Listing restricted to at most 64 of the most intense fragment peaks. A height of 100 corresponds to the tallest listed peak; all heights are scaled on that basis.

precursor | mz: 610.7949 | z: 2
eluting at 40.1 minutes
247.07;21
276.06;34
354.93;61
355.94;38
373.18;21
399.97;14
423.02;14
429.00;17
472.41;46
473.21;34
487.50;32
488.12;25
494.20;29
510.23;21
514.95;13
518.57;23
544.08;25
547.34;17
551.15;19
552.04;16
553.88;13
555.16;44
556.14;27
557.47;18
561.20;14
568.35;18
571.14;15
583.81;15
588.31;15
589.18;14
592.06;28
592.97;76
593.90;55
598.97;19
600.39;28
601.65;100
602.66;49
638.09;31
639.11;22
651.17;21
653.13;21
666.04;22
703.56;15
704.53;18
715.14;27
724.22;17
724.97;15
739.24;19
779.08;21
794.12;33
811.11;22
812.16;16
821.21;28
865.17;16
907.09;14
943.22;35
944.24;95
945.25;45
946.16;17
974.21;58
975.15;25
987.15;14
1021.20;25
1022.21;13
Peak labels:
y5 551.15
y5++ 276.06
b5 555.16
prec-H2O++ 601.65
Candidate: ALEQLDDAMSK
Confidence: probable
Modifications: none | Theoretical neutral mass: 1219.5755 Da | Backbone bonds with an ion: 2 of 10 | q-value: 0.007 | Stretches of unproven order: A1-L5, D7-K11

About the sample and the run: Digestion: trypsin. Fragmented by CID. Fragment m/z values are accurate only to about 0.5.